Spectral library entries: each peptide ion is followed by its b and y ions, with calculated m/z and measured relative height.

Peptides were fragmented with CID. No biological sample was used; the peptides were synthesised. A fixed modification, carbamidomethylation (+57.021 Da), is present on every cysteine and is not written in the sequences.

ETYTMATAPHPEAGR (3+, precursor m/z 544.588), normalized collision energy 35
{175.1190, 0.001} (y1+) | {216.6137, 0.001} (y4++) | {231.0975, 0.009} (b2+) | {232.1404, 0.001} (y2+) | {265.1401, 0.005} (y5++) |
{303.1775, 0.001} (y3+) | {333.6695, 0.034} (y6++) | {382.1959, 0.109} (y7++) | {394.1609, 0.006} (b3+) | {417.7145, 0.244} (y8++) |
{432.2201, 0.002} (y4+) | {468.2383, 0.363} (y9++) | {495.2086, 0.048} (b4+) | {503.7569, 1.000} (y10++) | {529.2729, 0.017} (y5+) |
{552.2449, 0.001} (b10++) | {569.2771, 0.330} (y11++) | {619.8010, 0.184} (y12++) | {626.2490, 0.014} (b5+) | {666.3318, 0.001} (y6+) |
{697.2861, 0.012} (b6+) | {701.3326, 0.150} (y13++) | {729.3219, 0.001} (b14++) | {763.3846, 0.010} (y7+) | {798.3339, 0.008} (b7+) |
{834.4217, 0.011} (y8+) | {869.3710, 0.003} (b8+) | {935.4694, 0.001} (y9+) | {966.4237, 0.001} (b9+)

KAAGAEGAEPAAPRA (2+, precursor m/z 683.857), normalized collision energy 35
{200.1394, 0.014} (b2+) | {246.1561, 0.003} (y2+) | {271.1765, 0.040} (b3+) | {293.1532, 0.001} (b7++) | {328.1979, 0.029} (b4+) |
{343.2088, 0.136} (y3+) | {356.1928, 0.007} (y7++) | {393.1931, 0.004} (b9++) | {399.2350, 0.087} (b5+) | {414.2459, 0.083} (y4+) |
{420.2221, 0.001} (y9++) | {477.2380, 0.003} (b11++) | {485.2831, 0.033} (y5+) | {520.2620, 0.013} (y11++) | {528.2776, 0.173} (b6+) |
{548.7727, 0.011} (y12++) | {561.2829, 0.013} (b13++) | {582.3358, 1.000} (y6+) | {584.2913, 0.034} (y13++) | {585.2991, 0.089} (b7+) |
{619.8098, 0.049} (y14++) | {639.3335, 0.387} (b14++) | {656.3362, 0.176} (b8+) | {711.3784, 0.221} (y7+) | {782.4155, 0.119} (y8+) |
{785.3788, 0.409} (b9+) | {839.4370, 0.607} (y9+) | {882.4316, 0.016} (b10+) | {953.4687, 0.049} (b11+) | {968.4796, 0.335} (y10+) |
{1024.5059, 0.145} (b12+) | {1039.5167, 0.083} (y11+) | {1096.5382, 0.166} (y12+) | {1121.5586, 0.002} (b13+) | {1167.5753, 0.271} (y13+) |
{1238.6124, 0.199} (y14+) | {1277.6597, 0.001} (b14+)

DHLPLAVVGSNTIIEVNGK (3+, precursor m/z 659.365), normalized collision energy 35
{204.1343, 0.049} (y2+) | {209.1264, 0.007} (y4++) | {253.0931, 0.065} (b2+) | {273.6477, 0.012} (y5++) | {318.1772, 0.364} (y3+) |
{324.1792, 0.011} (b6++) | {330.1898, 0.016} (y6++) | {366.1772, 0.122} (b3+) | {373.7134, 0.096} (b7++) | {386.7318, 0.041} (y7++) |
{417.2456, 0.479} (y4+) | {423.2476, 0.333} (b8++) | {437.2556, 0.055} (y8++) | {451.7584, 0.254} (b9++) | {463.2299, 0.015} (b4+) |
{495.2744, 0.130} (b10++) | {537.7931, 0.088} (y10++) | {546.2882, 0.552} (y5+) | {552.2958, 0.101} (b11++) | {566.3038, 0.094} (y11++) |
{576.3140, 0.032} (b5+) | {602.8196, 1.000} (b12++) | {615.8381, 0.252} (y12++) | {659.3617, 0.032} (b13++) | {659.3723, 0.032} (y6+) |
{665.3723, 0.010} (y13++) | {700.8908, 0.024} (y14++) | {715.9037, 0.425} (b14++) | {746.4196, 0.611} (b7+) | {772.4564, 0.438} (y7+) |
{780.4250, 0.687} (b15++) | {805.9592, 0.006} (y16++) | {829.9592, 0.837} (b16++) | {845.4880, 0.286} (b8+) | {862.5013, 0.024} (y17++) |
{873.5040, 0.211} (y8+) | {902.5094, 0.124} (b9+) | {987.5469, 0.068} (y9+) | {989.5414, 0.039} (b10+) | {1074.5790, 0.096} (y10+) |
{1103.5844, 0.053} (b11+) | {1131.6005, 0.086} (y11+) | {1204.6321, 0.028} (b12+) | {1230.6688, 0.034} (y12+) | {1317.7162, 0.010} (b13+) |
{1400.7744, 0.002} (y14+) | {1559.8428, 0.003} (b15+)

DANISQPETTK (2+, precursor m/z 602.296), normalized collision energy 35
{187.0713, 0.016} (b2+) | {301.1143, 0.438} (b3+) | {349.2082, 0.026} (y3+) | {395.7007, 0.005} (y7++) | {414.1983, 0.765} (b4+) |
{452.2427, 0.013} (y8++) | {478.2508, 0.008} (y4+) | {501.2303, 0.247} (b5+) | {509.2642, 0.155} (y9++) | {544.7828, 0.034} (y10++) |
{575.3035, 0.768} (y5+) | {629.2889, 0.584} (b6+) | {703.3621, 0.155} (y6+) | {790.3941, 1.000} (y7+) | {855.3843, 0.014} (b8+) |
{903.4782, 0.121} (y8+) | {956.4319, 0.009} (b9+) | {1017.5211, 0.049} (y9+) | {1057.4796, 0.228} (b10+) | {1088.5582, 0.005} (y10+)

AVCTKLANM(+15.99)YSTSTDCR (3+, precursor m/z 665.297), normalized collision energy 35
{276.1158, 0.003} (y4++) | {280.6467, 0.001} (b5++) | {319.6318, 0.005} (y5++) | {331.1435, 0.057} (b3+) | {335.1496, 0.175} (y2+) |
{337.1887, 0.011} (b6++) | {370.1556, 0.027} (y6++) | {429.7287, 0.008} (b8++) | {432.1911, 0.033} (b4+) | {450.1765, 0.210} (y3+) |
{495.2033, 0.072} (y8++) | {503.2464, 0.140} (b9++) | {551.2242, 0.319} (y4+) | {560.2861, 0.055} (b5+) | {568.7210, 0.088} (y9++) |
{625.7424, 0.170} (y10++) | {638.2562, 0.467} (y5+) | {673.3702, 0.041} (b6+) | {678.8179, 0.047} (b12++) | {717.8030, 0.058} (y12++) |
{739.3040, 0.467} (y6+) | {744.4073, 0.209} (b7+) | {772.8578, 0.074} (b14++) | {781.8505, 0.082} (y13++) | {826.3359, 0.320} (y7+) |
{830.3713, 0.257} (b15++) | {858.4502, 0.076} (b8+) | {912.3897, 1.000} (y15++) | {961.9239, 0.004} (y16++) | {989.3993, 0.108} (y8+) |
{1005.4856, 0.076} (b9+) | {1136.4347, 0.005} (y9+) | {1168.5490, 0.054} (b10+) | {1250.4777, 0.001} (y10+) | {1255.5809, 0.019} (b11+) |
{1321.5148, 0.001} (y11+) | {1356.6287, 0.005} (b12+) | {1434.5988, 0.001} (y12+) | {1443.6606, 0.002} (b13+)

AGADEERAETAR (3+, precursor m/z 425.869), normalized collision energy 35
{129.0659, 0.042} (b2+) | {174.1055, 0.001} (y3++) | {175.1190, 0.005} (y1+) | {200.1030, 0.043} (b3+) | {246.1561, 0.005} (y2+) |
{274.1454, 0.001} (y5++) | {315.1299, 0.046} (b4+) | {347.2037, 0.039} (y3+) | {352.1959, 0.041} (y6++) | {365.1617, 0.014} (b7++) |
{400.6803, 0.015} (b8++) | {416.7172, 0.157} (y7++) | {444.1725, 0.010} (b5+) | {465.2016, 0.027} (b9++) | {476.2463, 0.015} (y4+) |
{481.2385, 0.221} (y8++) | {515.7255, 0.005} (b10++) | {538.7520, 0.607} (y9++) | {547.2834, 0.018} (y5+) | {573.2151, 0.007} (b6+) |
{574.2706, 1.000} (y10++) | {602.7812, 0.787} (y11++) | {729.3162, 0.001} (b7+) | {800.3533, 0.001} (b8+) | {929.3959, 0.001} (b9+)